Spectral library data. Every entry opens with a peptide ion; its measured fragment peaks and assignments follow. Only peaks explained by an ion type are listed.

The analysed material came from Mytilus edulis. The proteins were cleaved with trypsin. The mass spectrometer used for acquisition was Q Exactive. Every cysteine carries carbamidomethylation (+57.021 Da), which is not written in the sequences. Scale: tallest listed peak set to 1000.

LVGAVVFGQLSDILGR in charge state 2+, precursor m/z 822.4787
120.081 539 imm. F
175.119 154 y1
185.165 312 a2
213.159 172 b2
228.134 305 internal VGA
270.181 251 b3
313.223 127 a4
327.203 208 internal VGAV
341.219 293 b4
412.292 107 a5
440.286 126 b5
458.310 230 y4
573.338 52 y5
660.363 176 y6
773.451 66 y7
901.514 70 y8
958.535 663 y9
1105.602 1000 y10
1204.672 825 y11
1303.729 238 y12
1431.807 307 y14
Certainty: 0.99

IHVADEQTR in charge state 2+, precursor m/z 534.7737
74.060 38 imm. T
84.045 110 imm. E-H2O
86.096 290 imm. L/I
101.070 61 imm. Q
102.055 37 imm. E
110.071 514 imm. H
175.118 164 y1
209.138 186 internal HV-CO
223.154 156 a2
237.133 148 internal HV
251.149 678 b2
350.216 146 b3
404.222 47 y3
478.232 269 y8^2
648.291 88 y5
719.328 659 y6
818.396 1000 y7
Certainty: 0.99

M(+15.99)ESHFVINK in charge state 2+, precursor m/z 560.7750
84.045 144 imm. E-H2O
84.081 552 imm. K-NH3
86.097 818 imm. L/I
110.071 252 imm. H
120.080 116 imm. F
129.102 1000 y1-H2O
130.086 263 y1-NH3
147.113 469 y1
225.097 99 internal SH
244.128 198 y2-NH3
249.090 96 a2
261.154 342 y2
277.084 100 b2
372.165 112 internal SHF
374.237 132 y3
471.234 88 internal SHFV
473.310 112 y4
501.175 135 b4
584.242 146 b5-CH4SO
620.245 107 a5
620.370 56 y5
648.240 212 b5
683.308 105 b6-CH4SO
747.317 266 b6
796.391 89 b7-CH4SO
844.458 143 y7
860.391 129 b7
Certainty: 0.99